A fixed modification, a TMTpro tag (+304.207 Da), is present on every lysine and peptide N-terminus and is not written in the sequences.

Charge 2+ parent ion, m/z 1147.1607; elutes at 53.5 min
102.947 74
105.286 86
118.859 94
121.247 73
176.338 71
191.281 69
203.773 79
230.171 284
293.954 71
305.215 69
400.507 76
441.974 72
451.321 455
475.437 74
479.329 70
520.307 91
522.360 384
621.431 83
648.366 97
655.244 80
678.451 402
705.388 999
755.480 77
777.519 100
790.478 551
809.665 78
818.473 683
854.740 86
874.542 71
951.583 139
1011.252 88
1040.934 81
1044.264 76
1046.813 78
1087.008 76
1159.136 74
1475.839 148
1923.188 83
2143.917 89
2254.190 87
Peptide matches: {"TNQGIPELNASSVGVAK": "99%"}
Elemental formula: C87[13C]14H171N23[15N]4O32
Error: +5.8 ppm
Share of listed intensity explained: 64%
Bond coverage: 10 of 16
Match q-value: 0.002
Protein's organism: Mus musculus
Measured neutral mass: 2292.307 Da
Stretches of unproven order: T1-N2, P6-A10
Peak assignments:
| m/z | ion |
|---|---|
| 705.388 | b4 |
| 818.473 | b5 |
| 790.478 | a5 |
| 451.321 | y1 |
| 678.451 | y4 |
| 522.360 | y2 |
| 1475.839 | y12 |
| 951.583 | y7 |
| 777.519 | y5 |
| 648.366 | b3 |
| 520.307 | b2 |
| 621.431 | y3 |
| 305.215 | cleaved tag |

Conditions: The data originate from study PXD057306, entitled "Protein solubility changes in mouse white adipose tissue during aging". Derived from Mus musculus. Conditions of this sample: run type: fraction series; material: white adipose tissue; fraction: basic pH reverse phase fraction 34. The protein sample was treated with trypsin for digestion. Spectra were acquired by HCD fragmentation; the instrument was Q Exactive HF.